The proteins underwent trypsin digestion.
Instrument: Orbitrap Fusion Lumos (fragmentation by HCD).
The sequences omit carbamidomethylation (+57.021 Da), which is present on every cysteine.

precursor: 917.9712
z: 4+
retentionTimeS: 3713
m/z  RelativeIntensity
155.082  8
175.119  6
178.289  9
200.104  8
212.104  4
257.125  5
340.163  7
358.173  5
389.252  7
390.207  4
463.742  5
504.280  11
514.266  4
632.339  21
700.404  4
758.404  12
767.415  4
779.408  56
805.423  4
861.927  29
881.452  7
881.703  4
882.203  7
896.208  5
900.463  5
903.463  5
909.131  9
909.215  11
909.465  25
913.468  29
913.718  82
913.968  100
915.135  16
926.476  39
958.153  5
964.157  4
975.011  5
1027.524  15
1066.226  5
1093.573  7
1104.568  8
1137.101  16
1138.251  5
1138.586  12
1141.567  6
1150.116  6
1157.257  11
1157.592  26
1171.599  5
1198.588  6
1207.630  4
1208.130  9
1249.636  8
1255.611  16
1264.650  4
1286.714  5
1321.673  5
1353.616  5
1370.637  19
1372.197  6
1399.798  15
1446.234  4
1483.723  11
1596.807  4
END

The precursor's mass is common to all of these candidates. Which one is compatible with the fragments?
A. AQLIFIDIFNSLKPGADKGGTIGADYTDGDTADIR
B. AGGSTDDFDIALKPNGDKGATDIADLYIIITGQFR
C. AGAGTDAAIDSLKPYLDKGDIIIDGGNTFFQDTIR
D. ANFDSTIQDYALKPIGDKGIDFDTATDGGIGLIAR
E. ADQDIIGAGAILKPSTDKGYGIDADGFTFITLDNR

(C)

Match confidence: 99%
Fragment assignments:
ion	m/z
y1	175.119
b3	200.104
b4	257.125
b5-H2O	340.163
b5	358.173
y3	389.252
y6 2+	390.207
y7 2+	463.742
y4	504.280
y8 2+	514.266
y5	632.339
y6	779.408
b24 3+	805.423
b27 3+	881.452
precursor-H2O 4+	913.468
precursor-NH3 4+	913.718
b19-H2O 2+	913.968
b28 3+	915.135
y7	926.476
b29 3+	964.157
y8	1027.524
y29 3+	1066.226
b22 2+	1093.573
y30 3+	1104.568
y31 3+	1138.251
y31 3+ isotope	1138.586
y9	1141.567
b23 2+	1150.116
y32 3+	1157.257
y32 3+ isotope	1157.592
b13	1171.599
y10	1198.588
b24 2+	1207.630
b24 2+ isotope	1208.130
y22 2+	1249.636
y11	1255.611
b26 2+	1264.650
b27 2+	1321.673
y12-NH3	1353.616
y12	1370.637
b28 2+	1372.197
y13	1483.723
y14	1596.807